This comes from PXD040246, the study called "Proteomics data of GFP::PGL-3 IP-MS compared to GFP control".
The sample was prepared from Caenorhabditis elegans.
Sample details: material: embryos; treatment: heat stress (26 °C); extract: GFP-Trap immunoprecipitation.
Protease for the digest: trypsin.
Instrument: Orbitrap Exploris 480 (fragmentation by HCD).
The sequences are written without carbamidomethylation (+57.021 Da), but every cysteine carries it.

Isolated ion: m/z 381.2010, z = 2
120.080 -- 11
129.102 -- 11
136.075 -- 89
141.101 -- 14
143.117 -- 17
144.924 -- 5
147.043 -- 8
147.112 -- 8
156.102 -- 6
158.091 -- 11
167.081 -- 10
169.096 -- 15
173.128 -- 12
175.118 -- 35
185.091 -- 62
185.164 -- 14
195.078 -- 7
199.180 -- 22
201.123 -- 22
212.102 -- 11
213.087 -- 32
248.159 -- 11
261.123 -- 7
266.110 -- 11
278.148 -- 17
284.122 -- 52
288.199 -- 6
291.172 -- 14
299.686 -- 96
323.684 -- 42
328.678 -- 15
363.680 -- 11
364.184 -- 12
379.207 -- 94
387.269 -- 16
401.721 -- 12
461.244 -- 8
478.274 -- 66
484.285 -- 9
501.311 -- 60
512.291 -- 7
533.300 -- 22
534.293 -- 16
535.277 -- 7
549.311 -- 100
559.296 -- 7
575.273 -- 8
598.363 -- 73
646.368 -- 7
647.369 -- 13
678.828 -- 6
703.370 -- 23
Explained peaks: 120.080 F immonium, 141.101 int(PA-CO), 158.091 y1-NH3, 169.096 int(PA), 175.118 y1, 185.091 a2, 195.078 b2-H2O, 213.087 b2, 266.110 b3-H2O, 284.122 b3, 323.684 y6++, 379.207 y3, 461.244 y4-NH3, 478.274 y4, 549.311 y5, 646.368 y6
Interpretation: DPAVGFR
Probability correct: 99%
Elemental formula: C34H52N10O10
Precursor error: +0.9 ppm
Matched intensity: 45%
Bond coverage: 5 of 6
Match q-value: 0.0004
Measured neutral mass: 760.387 Da
Order not fixed by the main ion series: G5-F6